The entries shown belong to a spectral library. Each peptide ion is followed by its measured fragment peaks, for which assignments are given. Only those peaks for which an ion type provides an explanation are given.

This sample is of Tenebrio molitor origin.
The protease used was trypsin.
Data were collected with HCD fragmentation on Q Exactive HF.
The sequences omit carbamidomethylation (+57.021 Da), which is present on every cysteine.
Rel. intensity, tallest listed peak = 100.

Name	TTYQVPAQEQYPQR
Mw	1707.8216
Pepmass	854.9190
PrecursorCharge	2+
#M/Z	norm. int.	assignment
1116.5444	100	y(9)
292.1290	25	internal YQ
136.0758	15	immonium Y
494.2246	11	b(4)
1215.6132	10	y(10)
400.2301	9	y(3)
348.1553	9	b(3)-H2O
593.2933	6	b(5)
558.7757	5	y(9)++
203.1027	5	b(2)
691.3536	5	y(5)
476.2136	4	b(4)-H2O
820.3959	4	y(6)
563.2943	3	y(4)
1019.4918	3	y(8)
391.1984	3	internal YQV
393.1765	3	internal TYQ
1099.5205	3	y(9)-NH3
575.2822	3	b(5)-H2O
200.1392	3	internal QV-CO
1343.6754	3	y(11)
948.4526	3	y(7)
717.3189	3	internal PAQEQY
366.1662	2	b(3)
185.0920	2	b(2)-H2O
228.1343	2	internal QV
565.2975	2	a(5)
265.1170	2	internal TY
237.1233	2	internal TY-CO
297.1549	2	internal PAQ
466.2319	2	a(4)
175.1199	1	y(1)
554.2578	1	internal PAQEQ
608.3058	1	y(10)++
375.1666	1	internal TYQ-H2O
$$$$
Posterior probability: 0.99

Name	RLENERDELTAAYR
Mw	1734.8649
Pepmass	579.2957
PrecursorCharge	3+
#M/Z	norm. int.	assignment
798.4109	100	b(6)
175.1190	41	y(1)
573.6215	35	prec-NH3+++
136.0756	25	immonium Y
399.7111	22	b(6)++
699.8574	16	b(12)++
781.3898	14	b(13)++
457.2271	14	b(7)++
694.3863	14	y(6)
790.3912	13	y(13)++
669.3154	12	y(11)++
$$$$
Posterior probability: 0.99